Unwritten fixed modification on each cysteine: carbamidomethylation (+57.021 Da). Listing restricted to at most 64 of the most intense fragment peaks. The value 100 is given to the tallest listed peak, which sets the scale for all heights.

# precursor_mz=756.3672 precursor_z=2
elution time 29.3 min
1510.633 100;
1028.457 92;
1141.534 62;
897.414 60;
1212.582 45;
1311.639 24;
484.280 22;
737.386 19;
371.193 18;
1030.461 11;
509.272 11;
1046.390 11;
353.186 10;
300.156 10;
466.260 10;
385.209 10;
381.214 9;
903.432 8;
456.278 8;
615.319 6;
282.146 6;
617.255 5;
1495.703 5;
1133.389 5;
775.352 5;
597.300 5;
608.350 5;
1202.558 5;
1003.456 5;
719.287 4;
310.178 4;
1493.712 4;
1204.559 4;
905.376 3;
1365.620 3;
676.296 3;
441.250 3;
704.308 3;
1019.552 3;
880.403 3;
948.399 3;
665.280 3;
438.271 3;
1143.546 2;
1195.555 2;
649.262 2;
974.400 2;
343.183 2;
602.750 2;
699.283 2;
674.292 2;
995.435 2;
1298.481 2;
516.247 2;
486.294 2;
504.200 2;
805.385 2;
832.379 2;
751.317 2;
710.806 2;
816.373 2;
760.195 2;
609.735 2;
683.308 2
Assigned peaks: 310.178 = y2, 381.214 = y3, 509.272 = y4, 608.350 = y5, 737.386 = y6, 897.414 = y7, 1028.457 = y8, 1141.534 = y9, 1212.582 = y10, 1311.639 = y11, 300.156 = b3, 371.193 = b4, 484.280 = b5, 615.319 = b6, 775.352 = b7, 1003.456 = b9, 1202.558 = b11, 1365.620 = b12, 1195.555 = y10-17, 282.146 = b3-18, 353.186 = b4-18, 466.260 = b5-18, 597.300 = b6-18
Sequence: EAVALMCEVQAYK
ID confidence: firm
PTMs: only the fixed ones; Formula: C65H106N16O21S2; Calculated mass: 1510.7160 Da; Backbone bonds with an ion: 11 of 12; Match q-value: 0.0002; Precursor neutral mass: 1510.720 Da; Stretches of unproven order: E1-A2

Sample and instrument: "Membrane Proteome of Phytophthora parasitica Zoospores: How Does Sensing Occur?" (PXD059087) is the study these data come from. The analysed material came from Phytophthora nicotianae. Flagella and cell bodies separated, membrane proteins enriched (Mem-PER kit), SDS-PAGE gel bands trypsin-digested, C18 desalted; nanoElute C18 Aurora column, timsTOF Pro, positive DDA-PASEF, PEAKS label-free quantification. The sample: material: zoospore flagella membrane fraction; time: zoospore stage; medium: V8 liquid medium, then 2% water agar for 7 days, zoospores released in water; extract: membrane-enriched (Mem-PER), SDS-PAGE gel band in-gel tryptic digest. The digest was prepared with trypsin. What were the spectra measured on? timsTOF Pro.